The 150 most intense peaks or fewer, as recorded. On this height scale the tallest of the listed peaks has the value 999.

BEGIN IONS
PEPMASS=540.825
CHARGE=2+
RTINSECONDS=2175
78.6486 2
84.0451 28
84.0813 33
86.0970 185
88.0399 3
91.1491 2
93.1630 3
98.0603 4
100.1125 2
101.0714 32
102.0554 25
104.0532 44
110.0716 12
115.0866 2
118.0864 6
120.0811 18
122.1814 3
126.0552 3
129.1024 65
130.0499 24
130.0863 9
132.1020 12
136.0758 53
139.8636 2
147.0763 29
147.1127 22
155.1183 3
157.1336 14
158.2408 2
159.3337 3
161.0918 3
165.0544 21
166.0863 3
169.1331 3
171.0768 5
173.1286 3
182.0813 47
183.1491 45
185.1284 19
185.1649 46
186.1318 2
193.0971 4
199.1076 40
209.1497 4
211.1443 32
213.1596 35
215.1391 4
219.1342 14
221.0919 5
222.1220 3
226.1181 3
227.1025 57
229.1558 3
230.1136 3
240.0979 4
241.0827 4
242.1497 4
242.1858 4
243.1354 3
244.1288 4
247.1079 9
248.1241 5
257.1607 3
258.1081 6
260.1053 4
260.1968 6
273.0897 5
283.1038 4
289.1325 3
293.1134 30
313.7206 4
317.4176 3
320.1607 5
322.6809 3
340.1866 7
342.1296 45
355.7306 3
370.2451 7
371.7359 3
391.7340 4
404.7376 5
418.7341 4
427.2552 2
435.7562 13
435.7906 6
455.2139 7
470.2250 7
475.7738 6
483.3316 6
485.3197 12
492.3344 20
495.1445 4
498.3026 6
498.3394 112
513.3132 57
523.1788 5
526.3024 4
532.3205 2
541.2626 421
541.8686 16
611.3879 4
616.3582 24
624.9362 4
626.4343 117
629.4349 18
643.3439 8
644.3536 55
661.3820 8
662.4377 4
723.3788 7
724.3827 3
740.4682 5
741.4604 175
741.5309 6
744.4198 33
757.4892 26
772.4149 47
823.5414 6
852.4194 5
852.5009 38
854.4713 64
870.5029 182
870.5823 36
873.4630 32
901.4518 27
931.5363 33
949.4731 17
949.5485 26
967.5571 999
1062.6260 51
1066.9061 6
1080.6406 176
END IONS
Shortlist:
#1 LPEDKPRLI, probability 0.99
Mods: none | Elemental formula: C49H85N13O14 | Organism: Homo sapiens
Assignments:
84.0451  immonium E-18
84.0813  immonium K-17
86.0970  immonium L/I
88.0399  immonium D
102.0554  immonium E
132.1020  y1
183.1491  a2
199.1076  internal-PE-28
211.1443  b2
227.1025  internal-PE
244.1288  internal-DK
313.7206  y5^2
340.1866  b3
342.1296  internal-PED
418.7341  b7^2
435.7562  y7^2
455.2139  b4
470.2250  internal-PEDK
475.7738  y8-17^2
498.3394  y4
626.4343  y5
723.3788  internal-PEDKPR
724.3827  internal-PEDKPR+i
741.4604  y6
852.5009  y7-18
870.5029  y7
931.5363  b8-18
949.5485  b8
967.5571  y8
1080.6406  precursor

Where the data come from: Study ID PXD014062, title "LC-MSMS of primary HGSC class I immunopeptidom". Sample origin: Homo sapiens. Experimental condition: material: ovarian tumor tissue; clinical group: high-grade serous ovarian carcinoma; extract: MHC class I immunoprecipitated peptides (W6/32). Keep in mind that nobody digested this sample with a protease before measuring it. MS instrument: Q Exactive HF.